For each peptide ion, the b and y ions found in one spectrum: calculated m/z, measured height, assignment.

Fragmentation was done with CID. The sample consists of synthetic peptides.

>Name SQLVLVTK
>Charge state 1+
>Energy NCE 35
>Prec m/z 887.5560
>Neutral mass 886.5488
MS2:
460.313:100.0% "y4"
541.334:80.6% "b5"
347.229:61.1% "y3"
428.250:59.7% "b4"
329.182:58.3% "b3"
640.403:41.7% "b6"
741.451:22.2% "b7"
559.381:15.3% "y5"
672.465:12.5% "y6"
248.160:2.8% "y2"
END

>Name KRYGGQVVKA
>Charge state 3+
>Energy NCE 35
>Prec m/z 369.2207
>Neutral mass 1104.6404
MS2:
345.688:100.0% "b6++"
508.804:65.0% "b9++"
444.756:52.5% "b8++"
416.287:47.5% "y4"
317.218:30.0% "y3"
489.280:27.5% "y9++"
395.222:25.0% "b7++"
218.150:15.0% "y2"
281.658:12.5% "b5++"
505.288:12.5% "b4"
448.267:10.0% "b3"
272.676:7.5% "y5++"
411.229:7.5% "y8++"
562.310:7.5% "b5"
789.437:7.5% "b7"
208.647:5.0% "y4++"
253.148:5.0% "b4++"
285.203:5.0% "b2"
329.698:5.0% "y7++"
888.505:5.0% "b8"
143.105:2.5% "b2++"
544.345:2.5% "y5"
658.388:2.5% "y7"
690.368:2.5% "b6"
END

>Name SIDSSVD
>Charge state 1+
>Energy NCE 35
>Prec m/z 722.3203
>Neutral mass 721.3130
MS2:
589.283:100.0% "b6"
490.214:29.7% "b5"
522.204:20.3% "y5"
316.150:10.9% "b3"
403.182:10.9% "b4"
407.177:6.2% "y4"
END

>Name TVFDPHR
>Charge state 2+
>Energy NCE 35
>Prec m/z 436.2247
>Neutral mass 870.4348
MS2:
671.326:100.0% "y5"
201.123:27.0% "b2"
336.167:25.0% "y5++"
409.231:22.0% "y3"
524.258:10.0% "y4"
463.219:7.0% "b4"
348.192:3.0% "b3"
262.632:2.0% "y4++"
385.701:2.0% "y6++"
697.330:2.0% "b6"
175.119:1.0% "y1"
END

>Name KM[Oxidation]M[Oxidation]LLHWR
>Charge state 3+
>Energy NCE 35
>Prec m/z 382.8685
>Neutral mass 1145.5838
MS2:
498.257:100.0% "y3"
509.752:66.7% "y7++"
249.632:53.3% "y3++"
536.257:33.3% "b4"
436.234:20.0% "y6++"
175.119:13.3% "y1"
423.173:13.3% "b3"
649.341:13.3% "b5"
393.704:6.7% "b6++"
611.341:6.7% "y4"
END

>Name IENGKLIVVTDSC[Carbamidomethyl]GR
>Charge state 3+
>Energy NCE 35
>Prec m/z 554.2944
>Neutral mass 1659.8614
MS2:
695.278:100.0% "y6"
534.327:77.4% "b10++"
483.803:75.3% "b9++"
709.875:74.2% "y13++"
594.230:68.8% "y5"
542.293:65.6% "b5"
867.530:49.5% "b8"
591.840:46.2% "b11++"
479.203:43.0% "y4"
397.677:38.7% "y7++"
434.269:36.5% "b8++"
348.142:31.2% "y6++"
635.356:31.2% "b12++"
768.461:22.6% "b7"
794.346:22.6% "y7"
243.134:17.2% "b2"
392.171:17.2% "y3"
966.598:17.2% "b9"
447.211:14.0% "y8++"
328.192:9.7% "b6++"
774.396:9.7% "y14++"
384.734:6.5% "b7++"
503.753:6.5% "y9++"
652.853:6.5% "y12++"
715.371:6.5% "b13++"
357.177:4.3% "b3"
893.415:4.3% "y8"
196.589:3.2% "y3++"
232.140:3.2% "y2"
297.619:3.2% "y5++"
655.377:3.2% "b6"
743.882:3.2% "b14++"
414.198:2.1% "b4"
624.342:2.1% "y11++"
END

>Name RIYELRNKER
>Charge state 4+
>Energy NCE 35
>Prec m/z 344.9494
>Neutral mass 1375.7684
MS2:
272.500:100.0% "y6+++"
408.246:45.0% "y6++"
270.192:30.0% "b2"
472.767:25.0% "y7++"
562.298:23.0% "b4"
433.256:18.0% "b3"
473.267:18.0% "b7++"
175.119:13.0% "y1"
304.162:10.0% "y2"
369.868:6.0% "y8+++"
401.560:6.0% "b9+++"
554.299:6.0% "y8++"
315.514:4.0% "y7+++"
338.195:4.0% "b5++"
351.704:4.0% "y5++"
416.245:4.0% "b6++"
537.314:3.0% "b8++"
273.653:2.0% "y4++"
358.545:2.0% "b8+++"
407.563:2.0% "y9+++"
546.299:2.0% "y4"
216.632:1.0% "y3++"
432.257:1.0% "y3"
END

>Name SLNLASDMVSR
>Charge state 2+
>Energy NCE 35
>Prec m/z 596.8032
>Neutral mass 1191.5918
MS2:
765.356:100.0% "y7"
694.319:80.0% "y6"
428.250:28.0% "b4"
499.287:26.0% "b5"
992.483:24.0% "y9"
496.745:22.0% "y9++"
315.166:21.0% "b3"
607.287:20.0% "y5"
878.440:20.0% "y8"
262.151:17.0% "y2"
931.455:14.0% "b9"
361.219:10.0% "y3"
492.260:8.0% "y4"
586.320:8.0% "b6"
832.387:5.0% "b8"
1018.487:5.0% "b10"
201.123:4.0% "b2"
701.346:4.0% "b7"
553.287:3.0% "y10++"
175.119:2.0% "y1"
383.182:2.0% "y7++"
END

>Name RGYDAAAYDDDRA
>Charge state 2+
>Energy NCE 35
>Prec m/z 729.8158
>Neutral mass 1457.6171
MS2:
1098.449:100.0% "b10"
492.220:69.0% "b4"
967.412:65.0% "y9"
361.183:44.0% "y3"
685.292:42.0% "b12++"
983.422:41.0% "b9"
484.209:26.0% "y9++"
1213.476:24.0% "b11"
476.210:23.0% "y4"
246.156:20.0% "y2"
634.294:17.0% "b6"
651.765:13.0% "y12++"
705.331:12.0% "b7"
896.374:10.0% "y8"
868.395:9.0% "b8"
413.172:6.0% "y7++"
563.257:6.0% "b5"
607.241:6.0% "b11++"
541.723:5.0% "y10++"
825.337:5.0% "y7"
377.193:4.0% "b3"
591.237:4.0% "y5"
623.255:4.0% "y11++"
1302.523:3.0% "y12"
377.654:2.0% "y6++"
754.300:2.0% "y6"
1082.438:2.0% "y10"
1245.502:2.0% "y11"
434.701:1.0% "b8++"
549.728:1.0% "b10++"
END

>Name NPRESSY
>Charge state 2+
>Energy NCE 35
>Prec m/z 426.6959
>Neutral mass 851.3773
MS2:
671.311:100.0% "b6"
182.081:79.0% "y1"
369.674:67.0% "y6++"
584.279:45.0% "b5"
269.113:42.0% "y2"
497.247:14.0% "b4"
641.289:13.0% "y5"
368.204:12.0% "b3"
738.342:8.0% "y6"
336.159:7.0% "b6++"
485.188:7.0% "y4"
356.145:6.0% "y3"
212.103:3.0% "b2"
292.643:1.0% "b5++"
END